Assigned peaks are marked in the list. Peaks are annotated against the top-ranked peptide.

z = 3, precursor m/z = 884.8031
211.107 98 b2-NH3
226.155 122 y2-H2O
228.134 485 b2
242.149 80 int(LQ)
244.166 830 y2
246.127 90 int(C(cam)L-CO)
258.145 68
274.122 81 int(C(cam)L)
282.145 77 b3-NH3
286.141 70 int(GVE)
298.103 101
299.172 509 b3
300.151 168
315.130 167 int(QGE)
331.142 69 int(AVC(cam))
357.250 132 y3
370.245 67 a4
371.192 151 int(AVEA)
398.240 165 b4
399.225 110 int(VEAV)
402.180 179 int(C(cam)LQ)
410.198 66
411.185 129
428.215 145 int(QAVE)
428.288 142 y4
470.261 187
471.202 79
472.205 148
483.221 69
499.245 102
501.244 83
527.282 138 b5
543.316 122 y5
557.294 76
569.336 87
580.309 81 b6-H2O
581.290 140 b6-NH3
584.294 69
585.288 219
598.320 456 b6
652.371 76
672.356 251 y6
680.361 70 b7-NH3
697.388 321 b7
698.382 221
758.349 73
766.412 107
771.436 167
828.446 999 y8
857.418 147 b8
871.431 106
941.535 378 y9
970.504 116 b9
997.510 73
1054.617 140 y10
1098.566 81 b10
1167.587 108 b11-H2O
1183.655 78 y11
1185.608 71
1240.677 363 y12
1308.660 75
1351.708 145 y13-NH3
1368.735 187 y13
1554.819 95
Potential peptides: {"VQAVEAVC(cam)LQSVQGELLGVEDALPK": "99%"}
Modifications: carbamidomethylation on C8 | Chemical formula: C115H194N30O39S | Monoisotopic mass: 2651.3840 Da | Precursor mass error: +1.3 ppm | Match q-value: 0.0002 | From protein: EMILIN-2 (EMILIN2, A0A0B8RTQ8) | Neutral mass: 2651.387 Da

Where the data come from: The sample derives from Sus scrofa domesticus. Recorded for this sample: material: decellularized heart extracellular matrix hydrogel. Proteins were digested with trypsin. Run on Q Exactive HF, fragmented with HCD.